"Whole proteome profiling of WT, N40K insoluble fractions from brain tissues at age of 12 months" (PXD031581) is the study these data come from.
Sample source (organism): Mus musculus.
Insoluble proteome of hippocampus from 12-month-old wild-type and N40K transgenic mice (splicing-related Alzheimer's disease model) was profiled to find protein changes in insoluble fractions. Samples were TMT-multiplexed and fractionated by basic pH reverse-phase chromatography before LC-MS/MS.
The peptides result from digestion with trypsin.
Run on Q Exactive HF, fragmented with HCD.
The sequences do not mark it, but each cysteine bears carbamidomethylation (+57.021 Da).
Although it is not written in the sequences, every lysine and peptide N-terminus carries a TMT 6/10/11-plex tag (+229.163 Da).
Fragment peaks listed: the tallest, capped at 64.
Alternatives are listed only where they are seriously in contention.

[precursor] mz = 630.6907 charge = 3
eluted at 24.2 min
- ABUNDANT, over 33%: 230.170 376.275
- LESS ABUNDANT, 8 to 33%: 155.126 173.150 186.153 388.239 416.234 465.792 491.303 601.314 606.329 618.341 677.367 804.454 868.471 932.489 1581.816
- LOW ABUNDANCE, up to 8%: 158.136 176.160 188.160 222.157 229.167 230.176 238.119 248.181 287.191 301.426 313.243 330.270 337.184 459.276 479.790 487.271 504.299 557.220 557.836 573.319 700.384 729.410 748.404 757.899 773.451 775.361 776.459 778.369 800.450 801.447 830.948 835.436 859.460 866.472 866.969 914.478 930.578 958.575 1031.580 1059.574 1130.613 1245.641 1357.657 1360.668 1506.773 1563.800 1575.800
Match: GEANKPSAADN[+0.9840]K
Confidence: near certain, 99%
Elemental formula: C72[13C]12H139N18[15N]3O27; Explained intensity: 60%; Bonds covered: 11 of 11; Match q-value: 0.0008; Protein: Microtubule-associated protein 6 (Map6, Q7TSJ2); Species: Mus musculus; Measured neutral mass: 1889.050 Da; Order not fixed by the main ion series: none
Fragment matches:
  376.28 y1 +K
  491.30 y2 +N[+0.9840]
  606.33 y3 +D
  677.37 y4 +A
  748.40 y5 +A
  835.44 y6 +S
  932.49 y7 +P
  287.19 b1 +G
  416.23 b2 +E
  487.27 b3 +A
  601.31 b4 +N
  958.58 b5 +K
  479.79 b5++
  700.38 b10++
  757.90 b11++ +N[+0.9840]
  914.48 y7-H2O
  729.41 y10-NH3++
  388.24 a2
  459.28 a3
  573.32 a4
  930.58 a5
  557.22 PSAADN[+0.9840] internal
  230.17 whole tag